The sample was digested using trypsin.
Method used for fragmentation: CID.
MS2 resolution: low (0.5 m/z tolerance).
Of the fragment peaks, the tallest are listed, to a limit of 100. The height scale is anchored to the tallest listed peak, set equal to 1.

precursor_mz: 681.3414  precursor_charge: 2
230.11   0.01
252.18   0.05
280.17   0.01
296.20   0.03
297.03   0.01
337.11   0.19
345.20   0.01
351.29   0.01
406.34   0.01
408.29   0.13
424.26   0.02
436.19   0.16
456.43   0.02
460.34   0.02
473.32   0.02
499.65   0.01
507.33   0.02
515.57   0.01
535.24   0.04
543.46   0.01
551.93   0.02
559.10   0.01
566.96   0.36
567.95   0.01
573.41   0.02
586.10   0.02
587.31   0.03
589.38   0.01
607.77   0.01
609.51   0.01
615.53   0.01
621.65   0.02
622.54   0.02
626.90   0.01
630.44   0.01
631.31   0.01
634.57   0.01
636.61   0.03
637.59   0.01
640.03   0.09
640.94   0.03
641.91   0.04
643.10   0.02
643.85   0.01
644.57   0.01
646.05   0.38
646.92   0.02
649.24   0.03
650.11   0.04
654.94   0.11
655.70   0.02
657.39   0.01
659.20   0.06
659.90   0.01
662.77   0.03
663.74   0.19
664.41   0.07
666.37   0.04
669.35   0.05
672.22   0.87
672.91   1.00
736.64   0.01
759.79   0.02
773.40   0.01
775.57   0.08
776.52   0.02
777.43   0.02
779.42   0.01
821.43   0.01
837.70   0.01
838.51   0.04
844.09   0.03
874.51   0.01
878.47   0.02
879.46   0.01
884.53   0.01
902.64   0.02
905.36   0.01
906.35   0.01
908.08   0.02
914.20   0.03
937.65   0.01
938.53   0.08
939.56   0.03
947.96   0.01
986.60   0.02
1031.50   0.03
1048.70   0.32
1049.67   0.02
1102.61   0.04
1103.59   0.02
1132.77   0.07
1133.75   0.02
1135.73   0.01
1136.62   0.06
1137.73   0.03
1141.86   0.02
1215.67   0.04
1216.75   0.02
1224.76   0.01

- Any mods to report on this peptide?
  Yes. Modification entry: carbamidomethylation on H3.

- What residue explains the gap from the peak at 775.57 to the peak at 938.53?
  That is a gap of 162.96, so it matches tyrosine (Y) (residue mass 163.06).

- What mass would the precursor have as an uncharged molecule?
  Taking the proton mass 1.00728 off the m/z and then multiplying by 2 gives 1360.668 Da.

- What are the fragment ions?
  775.57 (y7), 938.53 (y8 +Y), 1132.77 (y9 +H(+57.02)), 566.96 (y9 2+), 424.26 (b3 +TQH(+57.02)), 587.31 (b4 +Y), 1031.50 (b8), 1102.61 (b9 +A), 1215.67 (b10 +I), 672.22 (precursor-H2O 2+), 776.52 (y7 iso1), 939.56 (y8 iso1), 1103.59 (b9 iso1), 1133.75 (y9 iso1), 1216.75 (b10 iso1)

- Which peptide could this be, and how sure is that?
  - TQH(+57.02)YSVEEAIK | fairly high, 90%

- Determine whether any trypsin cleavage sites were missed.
  No site was missed.